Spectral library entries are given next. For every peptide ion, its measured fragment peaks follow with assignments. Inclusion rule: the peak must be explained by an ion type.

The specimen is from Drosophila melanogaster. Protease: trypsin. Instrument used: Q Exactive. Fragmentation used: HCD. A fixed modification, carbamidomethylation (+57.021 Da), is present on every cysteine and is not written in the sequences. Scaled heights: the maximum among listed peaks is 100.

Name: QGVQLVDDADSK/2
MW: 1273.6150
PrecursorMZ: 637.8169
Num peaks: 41
101.071 52 a1
129.102 58 y1-H2O
130.086 19 y1-NH3
147.112 32 y1
157.098 5 internal GV
158.092 10 a2
168.077 38 b2-H2O
169.061 17 b2-NH3
185.164 10 internal LV-CO
186.087 43 b2
213.160 7 internal LV
214.155 8 internal QL-CO
216.134 21 y2-H2O
228.134 17 internal VQ
231.061 9 internal DD
234.145 100 y2
242.150 9 internal QL
267.144 14 b3-H2O
268.129 55 b3-NH3
274.103 6 internal ADS
285.155 57 b3
302.098 14 internal DDA
330.129 13 internal VDD
341.218 8 internal VQL
349.170 26 y3
395.203 19 b4-H2O
396.188 28 b4-NH3
401.166 5 internal VDDA
417.124 19 internal DDAD
420.209 29 y4
508.286 11 b5-H2O
535.235 25 y5
607.357 6 b6-H2O
632.256 6 y6-H2O
650.263 35 y6
722.387 9 b7-H2O
749.328 32 y7
837.404 11 b8-H2O
862.413 16 y8
973.445 14 y9-NH3
1023.476 10 b10-H2O
How sure: confident, 99%

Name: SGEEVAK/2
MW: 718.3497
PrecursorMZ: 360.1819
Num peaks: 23
101.108 2 imm(K)
102.056 19 imm(E)
117.066 27 a2
129.103 59 y1-H2O
130.087 53 y1-NH3
145.061 24 b2
147.113 100 y1
200.140 9 y2-H2O
201.124 11 y2-NH3
218.150 43 y2
274.104 4 b3
298.104 4 internal GEE-H2O
316.114 20 internal GEE
317.219 15 y3
340.151 4 internal EEV-H2O
358.162 3 internal EEV
385.132 2 b4-H2O
415.181 4 internal GEEV
428.250 6 y4-H2O
446.260 7 y4
557.295 4 y5-H2O
575.306 3 y5
632.325 10 y6
How sure: confident, 99%

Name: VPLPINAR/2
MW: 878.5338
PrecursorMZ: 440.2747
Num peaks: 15
112.088 5 imm(R-NH3)
158.093 7 y1-NH3
169.133 34 a2
175.119 25 y1
197.128 31 b2
229.132 4 y2-NH3
285.673 6 y5^2+
325.188 6 internal PIN
343.174 8 y3-NH3
360.202 12 y3
473.284 13 y4
553.313 8 y5-NH3
570.335 100 y5
683.416 19 y6
780.474 11 y7
How sure: confident, 99%

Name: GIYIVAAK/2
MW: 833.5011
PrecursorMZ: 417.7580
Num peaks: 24
115.087 3 internal AA-CO
129.102 23 y1-H2O
130.086 14 y1-NH3
136.076 82 imm(Y)
143.082 2 internal AA
143.118 100 a2
147.113 26 y1
171.113 16 b2
185.165 5 internal IV-CO
200.139 7 y2-H2O
201.123 5 y2-NH3
213.160 8 internal IV
218.150 21 y2
242.151 5 internal VAA
249.160 41 internal IY-CO
277.155 26 internal IY
284.197 7 internal IVA
289.187 25 y3
334.175 3 b3
376.224 9 internal YIV
388.255 20 y4
447.260 3 b4
501.340 7 y5
664.402 6 y6
How sure: confident, 99%

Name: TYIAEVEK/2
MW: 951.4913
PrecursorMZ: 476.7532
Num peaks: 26
102.055 3 imm(E)
129.102 13 y1-H2O
130.086 5 y1-NH3
136.076 41 imm(Y)
147.113 14 y1
157.134 7 internal IA-CO
173.092 3 internal AE-CO
185.129 18 internal IA
201.087 14 internal AE
201.124 6 internal EV-CO
211.108 2 internal EV-H2O
229.118 6 internal EV
237.124 100 a2
258.145 16 y2-H2O
265.118 12 b2
276.155 14 y2
300.155 6 internal AEV
314.171 19 internal IAE
358.160 2 internal EVE
375.223 12 y3
413.238 5 internal IAEV
429.197 4 internal AEVE
486.257 3 y4-H2O
504.266 5 y4
575.304 19 y5
688.388 12 y6
How sure: confident, 99%

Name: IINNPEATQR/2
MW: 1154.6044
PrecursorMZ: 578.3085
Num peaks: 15
101.071 10 imm(Q)
175.119 56 y1
199.181 94 a2
227.175 32 b2
286.151 13 y2-NH3
351.179 10 y6^2+
404.226 21 y3
475.261 53 y4
586.289 20 y5-H2O
604.308 19 y5
684.334 11 y6-NH3
701.357 100 y6
815.398 23 y7
912.422 22 y8-NH3
929.448 58 y8
How sure: confident, 99%